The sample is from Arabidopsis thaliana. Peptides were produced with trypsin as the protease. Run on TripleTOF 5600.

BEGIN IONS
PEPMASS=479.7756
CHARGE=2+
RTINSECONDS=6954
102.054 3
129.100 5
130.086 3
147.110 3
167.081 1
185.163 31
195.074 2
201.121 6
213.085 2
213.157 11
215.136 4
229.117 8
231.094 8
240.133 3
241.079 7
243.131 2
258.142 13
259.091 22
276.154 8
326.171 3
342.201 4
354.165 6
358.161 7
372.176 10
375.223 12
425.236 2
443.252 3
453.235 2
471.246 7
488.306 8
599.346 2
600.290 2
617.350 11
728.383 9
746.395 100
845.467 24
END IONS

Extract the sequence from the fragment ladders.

The precursor is at m/z 479.7756, its charge is 2+, and its neutral mass is 957.537 Da.

y series (read from the C-terminus; start 19.018, water plus a proton):
y2 276.154: +257.136 = possibly A + W, or E + K, or R + T
y3 375.223: +99.069 = V
y4 488.306: +113.083 = L/I
y5 617.350: +129.044 = E
y6 746.395: +129.045 = E
y7 845.467: +99.072 = V
Gap from the last y ion to MH+: 113.08 = L/I

b series, N-terminal residue first, counted from a proton (1.007):
b2 213.157: +212.150 = possibly L/I + V
b3 342.201: +129.044 = E
b4 471.246: +129.045 = E

What the steps support is LVEELV[257.136]; they leave the rest open. Any L could be I.

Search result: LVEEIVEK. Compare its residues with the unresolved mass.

257.136: EK, 257.138 by calculation
The whole peptide comes to 957.538 Da, against 957.537 measured.

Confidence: very high, 99%
Explained peaks: Imm-E at 102.054, y(1)-H2O at 129.100, y(1)-NH3 at 130.086, a(2) at 185.163, int VE-CO at 201.121, b(2) at 213.157, int VE at 229.117, y(2)-H2O at 258.142, int EE at 259.091, y(2) at 276.154, b(3) at 342.201, int EEI-H2O at 354.165, int VEE at 358.161, int EEI at 372.176, y(3) at 375.223, a(4) at 443.252, b(4)-H2O at 453.235, b(4) at 471.246, y(4) at 488.306, y(5)-H2O at 599.346, y(5) at 617.350, y(6)-H2O at 728.383, y(6) at 746.395, y(7) at 845.467